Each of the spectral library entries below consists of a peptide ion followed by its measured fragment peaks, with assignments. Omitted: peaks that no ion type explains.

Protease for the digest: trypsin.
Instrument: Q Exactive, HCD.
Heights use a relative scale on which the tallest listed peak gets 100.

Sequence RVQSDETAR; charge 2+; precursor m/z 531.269
* m/z: 74.0609; Int: 6 <imm. T>
* m/z: 101.0711; Int: 5 <imm. Q>
* m/z: 112.0871; Int: 12 <imm. R-NH3>
* m/z: 157.1087; Int: 10 <y1-H2O>
* m/z: 158.0925; Int: 13 <y1-NH3>
* m/z: 175.1191; Int: 57 <y1>
* m/z: 246.1552; Int: 4 <y2>
* m/z: 347.2031; Int: 20 <y3>
* m/z: 476.2466; Int: 43 <y4>
* m/z: 522.2640; Int: 20 <prec-H2O 2+>
* m/z: 522.7589; Int: 100 <prec-NH3 2+>
* m/z: 569.2649; Int: 6 <b5-NH3>
* m/z: 586.2945; Int: 42 <b5>
* m/z: 678.3054; Int: 4 <y6>
* m/z: 715.3387; Int: 18 <b6>
* m/z: 798.3724; Int: 6 <b7-H2O>
* m/z: 806.3597; Int: 7 <y7>
* m/z: 816.3875; Int: 12 <b7>
* m/z: 887.4186; Int: 18 <b8>
* m/z: 905.4301; Int: 14 <y8>
Match confidence: very high

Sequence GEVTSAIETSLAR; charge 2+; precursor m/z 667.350
* m/z: 102.0555; Int: 37 <imm. E>
* m/z: 159.0765; Int: 35 <a2>
* m/z: 175.1191; Int: 100 <y1>
* m/z: 187.0715; Int: 89 <b2>
* m/z: 286.1393; Int: 37 <b3>
* m/z: 547.3215; Int: 35 <y5>
* m/z: 659.3406; Int: 37 <y6-NH3>
* m/z: 676.3635; Int: 74 <y6>
* m/z: 789.4492; Int: 85 <y7>
* m/z: 860.4829; Int: 73 <y8>
* m/z: 947.5175; Int: 77 <y9>
* m/z: 1048.5614; Int: 90 <y10>
Match confidence: very high